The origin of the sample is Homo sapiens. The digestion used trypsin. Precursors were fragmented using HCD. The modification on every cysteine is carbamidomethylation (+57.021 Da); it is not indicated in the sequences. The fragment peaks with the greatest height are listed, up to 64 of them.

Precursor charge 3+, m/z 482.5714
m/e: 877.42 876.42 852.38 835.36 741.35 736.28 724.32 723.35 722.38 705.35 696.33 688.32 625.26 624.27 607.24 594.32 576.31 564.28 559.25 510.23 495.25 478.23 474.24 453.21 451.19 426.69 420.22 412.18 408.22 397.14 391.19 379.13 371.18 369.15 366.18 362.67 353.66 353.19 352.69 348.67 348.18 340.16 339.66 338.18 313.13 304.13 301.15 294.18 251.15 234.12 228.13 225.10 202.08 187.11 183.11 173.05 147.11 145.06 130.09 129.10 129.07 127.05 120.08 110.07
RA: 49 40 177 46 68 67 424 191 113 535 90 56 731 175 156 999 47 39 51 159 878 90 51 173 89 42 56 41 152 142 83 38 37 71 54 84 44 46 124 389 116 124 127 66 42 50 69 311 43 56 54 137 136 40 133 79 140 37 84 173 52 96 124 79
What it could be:
- GDSHLN(deam)VQVSNFK (99%)
Modifications: deamidation on N6; Elemental formula: C62H96N18O22; Share of listed intensity explained: 79%; Bond coverage: 10 of 12; Protein's organism: Homo sapiens; Precursor neutral mass: 1444.692 Da; Residues the ladder does not order: G1-D2, S3-H4
Assignments: 110.07 Imm-H | 120.08 Imm-F | 129.10 y1-H2O | 130.09 y1-NH3 | 145.06 a2 | 147.11 y1 | 173.05 b2 | 187.11 VS internal | 202.08 SN internal | 225.10 SH internal | 228.13 VQ internal | 251.15 HL internal | 294.18 y2 | 301.15 VSN internal | 304.13 b6-H2O++ | 313.13 b6++ | 338.18 SHL internal | 352.69 y6-H2O++ | 353.66 b7-H2O++ | 362.67 b7++ | 366.18 HLN(deam) internal | 369.15 a4 | 379.13 b4-H2O | 391.19 y3-NH3 | 397.14 b4 | 408.22 y3 | 426.69 b8++ | 453.21 DSHL internal | 478.23 y4-NH3 | 495.25 y4 | 510.23 b5 | 576.31 y5-H2O | 594.32 y5 | 607.24 b6-H2O | 625.26 b6 | 696.33 a7 | 705.35 y6-NH3 | 722.38 y6 | 723.35 p++ | 724.32 b7 | 835.36 b8-NH3 | 852.38 b8